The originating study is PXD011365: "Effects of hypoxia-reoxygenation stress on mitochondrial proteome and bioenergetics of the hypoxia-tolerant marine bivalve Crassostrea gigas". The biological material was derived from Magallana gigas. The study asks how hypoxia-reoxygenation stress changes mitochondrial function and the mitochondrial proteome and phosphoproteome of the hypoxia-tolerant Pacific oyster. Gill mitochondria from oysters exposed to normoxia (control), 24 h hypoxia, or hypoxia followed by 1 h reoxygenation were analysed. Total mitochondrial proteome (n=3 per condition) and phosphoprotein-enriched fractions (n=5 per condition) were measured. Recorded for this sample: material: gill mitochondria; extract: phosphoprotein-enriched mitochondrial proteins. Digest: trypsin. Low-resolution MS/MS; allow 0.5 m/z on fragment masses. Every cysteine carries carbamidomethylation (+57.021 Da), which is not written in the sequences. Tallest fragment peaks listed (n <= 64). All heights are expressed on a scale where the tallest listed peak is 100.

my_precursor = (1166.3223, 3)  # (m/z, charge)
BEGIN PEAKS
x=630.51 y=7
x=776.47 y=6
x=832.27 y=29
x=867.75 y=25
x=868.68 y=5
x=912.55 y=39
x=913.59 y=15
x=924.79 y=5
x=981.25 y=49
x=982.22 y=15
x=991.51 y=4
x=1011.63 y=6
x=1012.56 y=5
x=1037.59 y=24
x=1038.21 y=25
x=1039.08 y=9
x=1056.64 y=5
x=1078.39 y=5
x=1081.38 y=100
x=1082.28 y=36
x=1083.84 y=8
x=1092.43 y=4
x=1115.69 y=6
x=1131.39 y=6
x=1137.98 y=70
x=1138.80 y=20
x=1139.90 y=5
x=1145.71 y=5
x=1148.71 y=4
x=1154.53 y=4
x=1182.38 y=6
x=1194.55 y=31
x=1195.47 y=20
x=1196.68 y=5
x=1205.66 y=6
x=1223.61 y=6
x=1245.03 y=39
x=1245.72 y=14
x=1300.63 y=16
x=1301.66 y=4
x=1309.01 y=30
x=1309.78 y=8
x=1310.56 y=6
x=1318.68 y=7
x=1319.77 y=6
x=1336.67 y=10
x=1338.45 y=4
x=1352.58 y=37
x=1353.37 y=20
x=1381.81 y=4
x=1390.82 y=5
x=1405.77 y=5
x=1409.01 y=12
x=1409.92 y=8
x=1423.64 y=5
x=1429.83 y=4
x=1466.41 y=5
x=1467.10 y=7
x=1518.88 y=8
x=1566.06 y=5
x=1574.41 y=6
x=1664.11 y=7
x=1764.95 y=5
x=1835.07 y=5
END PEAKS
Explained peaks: y6 = 630.51, b7-H2O = 776.47, y17++ = 832.27, y18++ = 867.75, y9 = 912.55, y9 isotope = 913.59, y20++ = 981.25, b9-H2O = 991.51, y10 = 1011.63, y10 isotope = 1012.56, y21++ = 1037.59, y22++ = 1081.38, b10-H2O = 1092.43, y23++ = 1137.98, y24++ = 1194.55, b11-H2O = 1205.66, b11 = 1223.61, y25++ = 1245.03, y26++ or y13 = 1309.01, b12-H2O = 1318.68, b12-H2O isotope = 1319.77, b12 = 1336.67, y27++ = 1352.58, y14-NH3 = 1390.82, b13-H2O = 1405.77, y28++ = 1409.01, b13 = 1423.64, y29++ = 1466.41, b14-H2O = 1518.88, y31++ = 1574.41, b17 = 1835.07
Putative IDs:
#1 TFTTDDLSQTLLSLNLAPSAVLIAVPGKPSVISK, 99%
PTMs: none; Chemical formula: C158H266N38O50; Share of listed intensity explained: 66%; Backbone bonds with an ion: 15 of 33; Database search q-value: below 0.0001; Neutral mass: 3495.945 Da; Order not fixed by the main ion series: T1-T3, T4-D5, S8-Q9, N15-L16, P18-A24, P26-K28, P29-K34